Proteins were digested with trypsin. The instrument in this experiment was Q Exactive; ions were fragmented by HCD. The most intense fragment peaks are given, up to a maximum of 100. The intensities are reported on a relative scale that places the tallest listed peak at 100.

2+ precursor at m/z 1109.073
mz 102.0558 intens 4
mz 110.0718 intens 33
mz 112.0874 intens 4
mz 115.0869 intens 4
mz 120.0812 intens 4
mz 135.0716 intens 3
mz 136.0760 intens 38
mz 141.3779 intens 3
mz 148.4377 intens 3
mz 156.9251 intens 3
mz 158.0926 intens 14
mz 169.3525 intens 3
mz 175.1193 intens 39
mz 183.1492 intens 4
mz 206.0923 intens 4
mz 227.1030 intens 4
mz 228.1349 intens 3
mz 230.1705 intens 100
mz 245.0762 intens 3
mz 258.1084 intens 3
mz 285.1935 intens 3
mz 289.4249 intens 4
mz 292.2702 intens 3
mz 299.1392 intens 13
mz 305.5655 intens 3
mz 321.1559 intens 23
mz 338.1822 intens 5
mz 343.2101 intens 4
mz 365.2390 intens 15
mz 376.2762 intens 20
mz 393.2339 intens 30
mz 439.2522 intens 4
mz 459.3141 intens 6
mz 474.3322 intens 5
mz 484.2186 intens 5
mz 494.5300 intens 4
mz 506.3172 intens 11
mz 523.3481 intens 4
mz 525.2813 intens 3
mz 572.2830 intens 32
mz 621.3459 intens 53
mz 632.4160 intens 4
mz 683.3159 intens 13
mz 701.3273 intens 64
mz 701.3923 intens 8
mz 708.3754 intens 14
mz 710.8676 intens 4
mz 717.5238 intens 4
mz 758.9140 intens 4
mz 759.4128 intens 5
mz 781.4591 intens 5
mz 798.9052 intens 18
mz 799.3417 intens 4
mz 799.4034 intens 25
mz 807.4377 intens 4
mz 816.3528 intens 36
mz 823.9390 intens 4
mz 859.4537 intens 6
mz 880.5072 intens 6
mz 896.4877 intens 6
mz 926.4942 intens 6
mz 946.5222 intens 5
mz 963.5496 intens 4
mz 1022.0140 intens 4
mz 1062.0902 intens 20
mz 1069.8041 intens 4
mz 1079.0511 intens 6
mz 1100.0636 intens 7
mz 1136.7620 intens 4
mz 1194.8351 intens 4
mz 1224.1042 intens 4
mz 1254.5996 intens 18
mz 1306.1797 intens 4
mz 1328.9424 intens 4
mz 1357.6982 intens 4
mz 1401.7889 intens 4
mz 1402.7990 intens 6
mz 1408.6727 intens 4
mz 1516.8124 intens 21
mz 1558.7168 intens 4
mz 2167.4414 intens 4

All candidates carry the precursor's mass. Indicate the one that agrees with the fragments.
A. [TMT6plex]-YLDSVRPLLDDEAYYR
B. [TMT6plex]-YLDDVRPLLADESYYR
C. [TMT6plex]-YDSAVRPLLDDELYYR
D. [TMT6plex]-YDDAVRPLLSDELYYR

[TMT6plex]-YLDSVRPLLDDEAYYR, option A.

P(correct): 99%
Fragment matches: 102.06 is Imm-E | 112.09 is Imm-R-NH3 | 136.08 is Imm-Y | 158.09 is y1-NH3 | 175.12 is y1 | 230.17 is intact tag | 245.08 is internal DE | 321.16 is y2-NH3 | 338.18 is y2 | 343.21 is internal SVR | 365.24 is a1 | 393.23 is b1 | 439.25 is internal PLLD | 484.22 is y3-NH3 | 506.32 is b2 | 572.28 is y4 | 621.35 is b3 | 683.32 is y5-H2O | 701.33 is y5 | 701.39 is b10 2+ | 708.38 is b4 | 758.91 is b11 2+ | 759.41 is b11 2+ iso1 | 798.91 is y13 2+ | 799.40 is y13 2+ iso1 | 807.44 is b5 | 816.35 is y6 | 946.52 is b6-NH3 | 963.55 is b6 | 1022.01 is b15 2+ | 1100.06 is prec-H2O 2+ | 1254.60 is y10 | 1401.79 is b10 | 1402.80 is b10 iso1 | 1516.81 is b11